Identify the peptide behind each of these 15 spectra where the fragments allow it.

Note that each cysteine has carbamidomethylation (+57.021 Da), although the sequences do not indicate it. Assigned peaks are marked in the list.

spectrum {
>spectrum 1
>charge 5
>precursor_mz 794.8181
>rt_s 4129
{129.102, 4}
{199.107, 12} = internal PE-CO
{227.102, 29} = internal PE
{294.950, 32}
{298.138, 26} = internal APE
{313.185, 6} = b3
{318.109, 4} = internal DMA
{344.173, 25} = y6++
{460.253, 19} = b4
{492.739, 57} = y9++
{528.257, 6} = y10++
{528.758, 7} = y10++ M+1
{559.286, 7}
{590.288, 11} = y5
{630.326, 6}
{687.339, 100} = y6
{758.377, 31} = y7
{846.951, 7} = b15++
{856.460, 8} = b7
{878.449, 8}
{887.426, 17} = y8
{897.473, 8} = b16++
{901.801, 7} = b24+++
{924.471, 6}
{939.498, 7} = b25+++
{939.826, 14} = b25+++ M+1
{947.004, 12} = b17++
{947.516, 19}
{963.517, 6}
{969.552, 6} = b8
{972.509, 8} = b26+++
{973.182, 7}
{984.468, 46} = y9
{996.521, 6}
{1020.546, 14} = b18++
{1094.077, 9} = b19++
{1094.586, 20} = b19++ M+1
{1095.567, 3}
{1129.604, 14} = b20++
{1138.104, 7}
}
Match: SPKFPIWIVGSETHLTVFFAKDMALVAPEAPSEQAR
Confidence: 0.99
Theoretical neutral mass: 3969.0499 Da
Mass error: +1.1 ppm
Protein: Ubiquitin carboxyl-terminal hydrolase MINDY-3 (MINDY3, Q9H8M7)
Species: Homo sapiens
Measured neutral mass: 3969.054 Da

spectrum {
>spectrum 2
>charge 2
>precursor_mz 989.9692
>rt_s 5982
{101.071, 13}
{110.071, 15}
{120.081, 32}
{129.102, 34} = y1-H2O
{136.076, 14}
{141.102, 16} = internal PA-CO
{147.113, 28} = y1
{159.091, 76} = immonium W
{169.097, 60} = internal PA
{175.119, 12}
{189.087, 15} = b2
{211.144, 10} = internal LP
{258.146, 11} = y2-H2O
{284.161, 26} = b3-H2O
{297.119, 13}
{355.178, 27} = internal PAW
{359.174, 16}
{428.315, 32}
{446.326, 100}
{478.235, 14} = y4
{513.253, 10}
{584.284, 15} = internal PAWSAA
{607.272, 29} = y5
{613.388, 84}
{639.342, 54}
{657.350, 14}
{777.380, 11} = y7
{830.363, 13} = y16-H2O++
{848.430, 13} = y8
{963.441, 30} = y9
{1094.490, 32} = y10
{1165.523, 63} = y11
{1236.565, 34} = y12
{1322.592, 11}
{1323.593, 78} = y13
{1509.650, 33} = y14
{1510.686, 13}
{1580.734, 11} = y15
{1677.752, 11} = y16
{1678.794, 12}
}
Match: TSLPAWSAAMDAGLEAMQ[Deamidated]K
Confidence: 0.99
Theoretical neutral mass: 1977.9176 Da
Mass error: +3.2 ppm
Protein: Triokinase/FMN cyclase (TKFC, Q3LXA3)
Species: Homo sapiens
Measured neutral mass: 1977.924 Da

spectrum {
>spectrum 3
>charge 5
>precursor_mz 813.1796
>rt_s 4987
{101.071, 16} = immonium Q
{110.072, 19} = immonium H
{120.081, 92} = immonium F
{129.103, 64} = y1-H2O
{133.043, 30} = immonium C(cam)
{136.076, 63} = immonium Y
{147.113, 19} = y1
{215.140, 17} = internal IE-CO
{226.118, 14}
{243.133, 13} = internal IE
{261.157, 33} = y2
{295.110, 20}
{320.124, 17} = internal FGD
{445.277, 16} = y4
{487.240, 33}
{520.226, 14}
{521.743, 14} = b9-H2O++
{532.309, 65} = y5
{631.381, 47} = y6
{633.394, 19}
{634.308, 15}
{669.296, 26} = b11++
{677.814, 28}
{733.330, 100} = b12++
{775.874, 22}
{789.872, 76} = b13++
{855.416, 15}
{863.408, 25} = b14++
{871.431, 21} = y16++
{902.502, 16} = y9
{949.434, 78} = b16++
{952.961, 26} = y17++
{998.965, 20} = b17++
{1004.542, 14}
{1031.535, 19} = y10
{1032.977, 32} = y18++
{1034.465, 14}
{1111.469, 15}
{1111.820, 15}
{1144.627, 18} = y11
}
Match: KGLAYCETHYNQLFGDVCYNCSHVIEGDVVSALNK with an M+1 precursor
Confidence: 0.90
Theoretical neutral mass: 4059.8554 Da
Protein: LIM and senescent cell antigen-like-containing domain protein 2 (LIMS2, Q7Z4I7)
Species: Homo sapiens
Measured neutral mass: 4060.862 Da (M+1 peak)

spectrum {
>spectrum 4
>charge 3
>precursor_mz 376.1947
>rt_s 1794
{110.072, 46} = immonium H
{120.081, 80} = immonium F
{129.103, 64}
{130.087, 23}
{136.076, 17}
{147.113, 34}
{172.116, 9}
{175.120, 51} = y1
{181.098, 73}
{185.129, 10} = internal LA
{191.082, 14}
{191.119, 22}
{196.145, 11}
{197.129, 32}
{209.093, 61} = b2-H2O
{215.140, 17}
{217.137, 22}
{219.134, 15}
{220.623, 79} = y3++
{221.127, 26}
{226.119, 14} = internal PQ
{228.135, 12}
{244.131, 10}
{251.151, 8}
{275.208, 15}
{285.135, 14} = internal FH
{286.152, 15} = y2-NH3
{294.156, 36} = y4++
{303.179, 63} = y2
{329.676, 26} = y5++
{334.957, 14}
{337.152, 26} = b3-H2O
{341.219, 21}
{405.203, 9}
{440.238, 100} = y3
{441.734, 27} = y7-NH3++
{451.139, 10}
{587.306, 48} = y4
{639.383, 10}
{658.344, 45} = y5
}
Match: EPQLAFHQR with an M+1 precursor
Confidence: 0.55
Also possible: EPQ[Deamidated]LAFHQR (prob. 0.35)
Protein: 26S proteasome non-ATPase regulatory subunit 3 (PSMD3, O43242)
Species: Homo sapiens
Measured neutral mass: 1125.562 Da (M+1 peak)

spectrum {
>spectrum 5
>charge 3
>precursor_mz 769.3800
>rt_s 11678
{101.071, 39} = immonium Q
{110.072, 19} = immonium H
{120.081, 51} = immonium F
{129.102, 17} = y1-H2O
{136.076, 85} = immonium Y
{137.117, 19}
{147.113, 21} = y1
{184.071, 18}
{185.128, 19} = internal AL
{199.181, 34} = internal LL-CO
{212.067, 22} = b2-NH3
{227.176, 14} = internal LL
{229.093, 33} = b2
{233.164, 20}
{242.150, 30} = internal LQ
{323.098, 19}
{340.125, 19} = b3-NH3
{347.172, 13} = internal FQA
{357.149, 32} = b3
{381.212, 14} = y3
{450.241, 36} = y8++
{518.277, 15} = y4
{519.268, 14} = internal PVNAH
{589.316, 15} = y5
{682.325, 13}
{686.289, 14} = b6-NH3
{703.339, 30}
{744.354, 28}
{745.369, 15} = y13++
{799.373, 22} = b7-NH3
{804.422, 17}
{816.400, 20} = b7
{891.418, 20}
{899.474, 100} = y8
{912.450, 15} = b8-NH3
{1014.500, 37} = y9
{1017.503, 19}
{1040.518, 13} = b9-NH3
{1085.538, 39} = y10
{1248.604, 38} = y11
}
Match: NNQFQALLQYADPVNAHYAK with an M+1 precursor
Confidence: 0.70
Also possible: NNQFQALLQ[Deamidated]YADPVNAHYAK (prob. 0.15)
Protein: Polypyrimidine tract-binding protein 3 (PTBP3, O95758)
Species: Homo sapiens
Measured neutral mass: 2305.118 Da (M+1 peak)

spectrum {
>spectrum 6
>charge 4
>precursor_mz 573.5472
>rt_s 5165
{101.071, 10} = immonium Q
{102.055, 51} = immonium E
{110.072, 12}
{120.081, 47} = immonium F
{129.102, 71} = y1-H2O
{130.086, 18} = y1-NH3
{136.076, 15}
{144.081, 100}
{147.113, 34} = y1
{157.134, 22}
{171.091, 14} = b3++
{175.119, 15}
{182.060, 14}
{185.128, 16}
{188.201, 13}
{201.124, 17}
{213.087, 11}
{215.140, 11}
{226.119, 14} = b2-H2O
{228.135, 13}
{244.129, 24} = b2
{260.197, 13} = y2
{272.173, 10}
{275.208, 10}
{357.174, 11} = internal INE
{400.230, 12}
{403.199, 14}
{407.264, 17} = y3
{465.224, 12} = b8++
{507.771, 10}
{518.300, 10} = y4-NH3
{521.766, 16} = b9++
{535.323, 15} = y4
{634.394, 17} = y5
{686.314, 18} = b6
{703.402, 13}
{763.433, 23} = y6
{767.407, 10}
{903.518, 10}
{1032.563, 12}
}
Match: KDPDMVKDIINEEEVQFLK with an M+1 precursor
Confidence: 0.90
Theoretical neutral mass: 2289.1562 Da
Protein: Alanine--tRNA ligase, cytoplasmic (AARS1, P49588)
Species: Homo sapiens
Measured neutral mass: 2290.160 Da (M+1 peak)

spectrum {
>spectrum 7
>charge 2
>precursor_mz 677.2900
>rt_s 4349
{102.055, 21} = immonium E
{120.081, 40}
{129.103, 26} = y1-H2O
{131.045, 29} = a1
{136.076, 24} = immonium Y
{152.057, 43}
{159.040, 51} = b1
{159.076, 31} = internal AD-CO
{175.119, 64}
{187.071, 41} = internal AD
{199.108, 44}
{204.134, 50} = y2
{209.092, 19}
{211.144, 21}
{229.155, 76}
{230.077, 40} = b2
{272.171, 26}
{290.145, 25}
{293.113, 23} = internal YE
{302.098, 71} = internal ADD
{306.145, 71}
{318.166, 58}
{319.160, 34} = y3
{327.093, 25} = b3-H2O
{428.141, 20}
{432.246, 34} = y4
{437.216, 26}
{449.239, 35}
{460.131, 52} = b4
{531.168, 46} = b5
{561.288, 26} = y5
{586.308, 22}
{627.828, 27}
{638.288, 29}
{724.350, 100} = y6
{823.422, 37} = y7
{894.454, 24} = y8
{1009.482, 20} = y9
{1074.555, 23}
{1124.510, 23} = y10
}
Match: [Carbamyl]-DADDAVYELDGK
Confidence: 0.90
Theoretical neutral mass: 1352.5732 Da
Mass error: -5.7 ppm
Protein: Serine/arginine-rich splicing factor 5 (SRSF5, Q13243)
Species: Homo sapiens
Measured neutral mass: 1352.565 Da

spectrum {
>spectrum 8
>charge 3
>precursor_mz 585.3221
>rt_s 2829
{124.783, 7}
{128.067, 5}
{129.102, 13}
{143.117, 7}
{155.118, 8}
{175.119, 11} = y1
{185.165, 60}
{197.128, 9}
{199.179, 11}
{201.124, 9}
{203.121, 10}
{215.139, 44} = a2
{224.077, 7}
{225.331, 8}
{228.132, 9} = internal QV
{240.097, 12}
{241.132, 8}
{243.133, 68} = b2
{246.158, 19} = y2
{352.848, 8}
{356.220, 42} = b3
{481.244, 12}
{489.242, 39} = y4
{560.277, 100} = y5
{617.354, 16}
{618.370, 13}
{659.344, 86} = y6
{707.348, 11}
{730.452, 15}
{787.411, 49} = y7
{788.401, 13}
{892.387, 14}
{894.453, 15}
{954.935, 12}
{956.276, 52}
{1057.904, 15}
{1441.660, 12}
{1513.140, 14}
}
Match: LEILQQQLQVANEAR with an M+1 precursor
Confidence: 0.70
Also possible: LEILQQ[Deamidated]QLQVANEAR (prob. 0.05); LEILQQQ[Deamidated]LQVANEAR (prob. 0.05)
Protein: Nuclear mitotic apparatus protein 1 (NUMA1, Q14980)
Species: Homo sapiens
Measured neutral mass: 1752.944 Da (M+1 peak)

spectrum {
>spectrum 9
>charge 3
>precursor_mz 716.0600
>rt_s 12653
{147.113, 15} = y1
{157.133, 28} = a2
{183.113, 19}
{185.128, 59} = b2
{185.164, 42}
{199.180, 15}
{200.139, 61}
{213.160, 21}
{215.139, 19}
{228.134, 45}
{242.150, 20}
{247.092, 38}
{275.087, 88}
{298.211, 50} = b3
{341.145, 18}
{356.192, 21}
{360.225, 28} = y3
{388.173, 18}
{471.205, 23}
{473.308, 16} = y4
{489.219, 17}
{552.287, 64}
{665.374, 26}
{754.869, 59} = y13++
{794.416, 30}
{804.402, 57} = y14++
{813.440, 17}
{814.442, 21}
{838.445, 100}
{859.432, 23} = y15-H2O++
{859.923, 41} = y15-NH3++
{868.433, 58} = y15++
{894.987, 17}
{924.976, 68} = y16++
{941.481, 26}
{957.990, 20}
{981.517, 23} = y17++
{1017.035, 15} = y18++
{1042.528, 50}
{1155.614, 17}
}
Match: LAILQVGN[Deamidated]RDDSNLYINVK
Confidence: 0.45
Also possible: LAILQVGNRDDSN[Deamidated]LYINVK (prob. 0.45)
Protein: C-1-tetrahydrofolate synthase, cytoplasmic (MTHFD1, P11586)
Species: Homo sapiens
Measured neutral mass: 2145.158 Da

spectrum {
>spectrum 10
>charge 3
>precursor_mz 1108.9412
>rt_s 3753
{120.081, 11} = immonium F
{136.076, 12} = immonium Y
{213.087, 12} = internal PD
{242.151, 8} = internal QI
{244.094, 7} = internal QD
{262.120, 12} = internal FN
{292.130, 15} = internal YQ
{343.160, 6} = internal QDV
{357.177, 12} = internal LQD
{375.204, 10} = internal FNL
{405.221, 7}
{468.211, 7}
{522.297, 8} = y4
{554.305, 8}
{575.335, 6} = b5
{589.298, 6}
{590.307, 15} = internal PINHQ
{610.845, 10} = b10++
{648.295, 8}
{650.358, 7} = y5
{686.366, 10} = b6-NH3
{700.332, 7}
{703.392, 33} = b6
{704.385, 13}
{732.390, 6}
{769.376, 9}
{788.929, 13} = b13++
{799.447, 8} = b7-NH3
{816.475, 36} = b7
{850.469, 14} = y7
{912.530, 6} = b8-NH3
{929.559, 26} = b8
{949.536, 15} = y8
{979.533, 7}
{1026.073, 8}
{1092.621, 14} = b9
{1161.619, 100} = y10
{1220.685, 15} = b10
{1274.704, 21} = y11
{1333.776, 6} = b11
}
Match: LPINHQIIYQLQDVFNLLPDVSLQEFVK with an M+1 precursor
Confidence: 0.90
Theoretical neutral mass: 3322.7965 Da
Protein: 26S proteasome non-ATPase regulatory subunit 7 (PSMD7, P51665)
Species: Homo sapiens
Measured neutral mass: 3323.802 Da (M+1 peak)

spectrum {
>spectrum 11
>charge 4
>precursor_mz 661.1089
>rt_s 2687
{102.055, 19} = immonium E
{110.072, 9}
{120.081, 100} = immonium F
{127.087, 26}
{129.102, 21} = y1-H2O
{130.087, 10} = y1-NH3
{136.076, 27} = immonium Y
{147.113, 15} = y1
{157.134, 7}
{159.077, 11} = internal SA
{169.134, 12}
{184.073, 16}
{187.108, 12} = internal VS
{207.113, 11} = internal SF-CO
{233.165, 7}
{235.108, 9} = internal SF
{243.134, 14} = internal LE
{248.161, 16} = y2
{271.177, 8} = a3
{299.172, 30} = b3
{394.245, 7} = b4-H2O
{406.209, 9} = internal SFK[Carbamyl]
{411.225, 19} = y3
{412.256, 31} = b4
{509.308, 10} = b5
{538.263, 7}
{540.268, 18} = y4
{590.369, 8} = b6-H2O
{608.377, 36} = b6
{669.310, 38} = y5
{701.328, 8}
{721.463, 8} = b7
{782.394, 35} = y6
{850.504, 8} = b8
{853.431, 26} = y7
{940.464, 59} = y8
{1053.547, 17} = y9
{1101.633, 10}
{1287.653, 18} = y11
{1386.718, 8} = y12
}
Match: QGLLPVLESFK[Carbamyl]VSFLSALEEYTK
Confidence: 0.99
Theoretical neutral mass: 2640.4051 Da
Mass error: +0.5 ppm
Protein: Apolipoprotein A-I (APOA1, P02647)
Species: Homo sapiens
Measured neutral mass: 2640.406 Da

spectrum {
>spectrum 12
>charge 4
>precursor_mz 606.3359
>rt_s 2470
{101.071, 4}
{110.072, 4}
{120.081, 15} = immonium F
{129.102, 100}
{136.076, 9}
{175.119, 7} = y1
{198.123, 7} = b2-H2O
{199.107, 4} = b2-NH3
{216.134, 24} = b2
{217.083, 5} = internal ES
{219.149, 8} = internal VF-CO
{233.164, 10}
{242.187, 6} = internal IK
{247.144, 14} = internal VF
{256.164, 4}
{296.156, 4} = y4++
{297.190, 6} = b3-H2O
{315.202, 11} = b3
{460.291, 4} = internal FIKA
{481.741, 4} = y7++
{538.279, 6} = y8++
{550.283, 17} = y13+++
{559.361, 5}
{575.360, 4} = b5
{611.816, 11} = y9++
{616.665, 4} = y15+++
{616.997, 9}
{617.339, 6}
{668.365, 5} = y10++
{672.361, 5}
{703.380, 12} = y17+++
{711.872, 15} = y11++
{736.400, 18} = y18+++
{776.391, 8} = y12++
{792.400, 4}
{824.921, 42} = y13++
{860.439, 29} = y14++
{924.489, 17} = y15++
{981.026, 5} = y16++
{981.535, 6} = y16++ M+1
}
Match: SKVFIKAPESLFLLEEMRER
Confidence: 0.99
Theoretical neutral mass: 2421.3090 Da
Mass error: +2.3 ppm
Protein: Unconventional myosin-Ie (MYO1E, Q12965)
Species: Homo sapiens
Measured neutral mass: 2421.314 Da

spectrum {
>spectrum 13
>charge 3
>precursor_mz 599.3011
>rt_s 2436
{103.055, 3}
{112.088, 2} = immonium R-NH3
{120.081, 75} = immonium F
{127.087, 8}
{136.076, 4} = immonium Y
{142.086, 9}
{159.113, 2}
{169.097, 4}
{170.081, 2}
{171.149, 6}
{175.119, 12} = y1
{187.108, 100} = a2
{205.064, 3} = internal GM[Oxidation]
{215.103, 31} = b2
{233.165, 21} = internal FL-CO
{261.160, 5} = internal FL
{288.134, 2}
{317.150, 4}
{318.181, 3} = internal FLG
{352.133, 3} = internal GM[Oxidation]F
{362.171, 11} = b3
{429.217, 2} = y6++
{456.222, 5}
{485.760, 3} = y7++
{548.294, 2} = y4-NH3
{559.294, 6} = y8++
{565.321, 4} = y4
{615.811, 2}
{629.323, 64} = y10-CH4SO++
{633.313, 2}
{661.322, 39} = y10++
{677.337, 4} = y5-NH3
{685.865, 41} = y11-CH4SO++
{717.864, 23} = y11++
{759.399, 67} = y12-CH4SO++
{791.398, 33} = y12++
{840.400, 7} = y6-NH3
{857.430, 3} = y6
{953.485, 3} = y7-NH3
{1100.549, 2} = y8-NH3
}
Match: DVFLGM[Oxidation]FLYEYARR
Confidence: 0.99
Theoretical neutral mass: 1794.8763 Da
Mass error: +2.9 ppm
Protein: Albumin (ALB, P02768)
Species: Homo sapiens
Measured neutral mass: 1794.881 Da

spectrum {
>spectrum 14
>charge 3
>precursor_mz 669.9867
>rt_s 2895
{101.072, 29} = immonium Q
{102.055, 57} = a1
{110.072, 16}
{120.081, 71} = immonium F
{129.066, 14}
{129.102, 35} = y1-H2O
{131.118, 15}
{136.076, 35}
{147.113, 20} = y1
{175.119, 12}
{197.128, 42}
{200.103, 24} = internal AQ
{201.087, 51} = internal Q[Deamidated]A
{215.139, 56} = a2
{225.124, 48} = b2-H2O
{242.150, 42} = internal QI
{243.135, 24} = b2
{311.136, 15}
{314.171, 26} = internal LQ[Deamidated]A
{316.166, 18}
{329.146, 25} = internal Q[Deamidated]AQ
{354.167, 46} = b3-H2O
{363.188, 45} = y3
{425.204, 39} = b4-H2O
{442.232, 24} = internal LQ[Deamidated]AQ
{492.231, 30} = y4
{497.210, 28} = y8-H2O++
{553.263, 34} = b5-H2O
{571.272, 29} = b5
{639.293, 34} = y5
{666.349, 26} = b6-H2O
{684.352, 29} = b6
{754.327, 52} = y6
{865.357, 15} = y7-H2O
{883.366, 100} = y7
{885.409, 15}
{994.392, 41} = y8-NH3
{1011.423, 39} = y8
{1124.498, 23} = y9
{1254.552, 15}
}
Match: ELQ[Deamidated]AQIAELQEDFESEK
Confidence: 0.95
Theoretical neutral mass: 2006.9320 Da
Mass error: +3.1 ppm
Protein: Myosin-10 (MYH10, P35580)
Species: Homo sapiens
Measured neutral mass: 2006.938 Da

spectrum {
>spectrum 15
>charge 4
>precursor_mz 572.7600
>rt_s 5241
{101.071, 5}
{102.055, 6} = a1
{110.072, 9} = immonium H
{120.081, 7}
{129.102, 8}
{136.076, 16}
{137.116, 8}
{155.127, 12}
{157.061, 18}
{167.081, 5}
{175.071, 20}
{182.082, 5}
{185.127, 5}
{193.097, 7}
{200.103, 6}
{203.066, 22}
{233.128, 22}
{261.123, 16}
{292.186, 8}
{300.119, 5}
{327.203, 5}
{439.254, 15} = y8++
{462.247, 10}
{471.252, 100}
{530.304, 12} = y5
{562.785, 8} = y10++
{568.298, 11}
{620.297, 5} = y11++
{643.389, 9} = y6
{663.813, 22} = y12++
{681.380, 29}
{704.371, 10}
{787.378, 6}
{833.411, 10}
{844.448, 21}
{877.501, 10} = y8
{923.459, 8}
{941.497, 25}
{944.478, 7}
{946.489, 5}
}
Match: Q[Deamidated]MEKDETVSDCSPHIANIGR
Confidence: 0.70
Also possible: QMEKDETVSDCSPHIANIGR with an M+1 precursor (prob. 0.20)
Protein: F-actin-capping protein subunit beta (CAPZB, P47756)
Species: Homo sapiens
Measured neutral mass: 2287.011 Da

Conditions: The origin of the sample is Homo sapiens. For digestion, trypsin was used. Peptides were fragmented with HCD.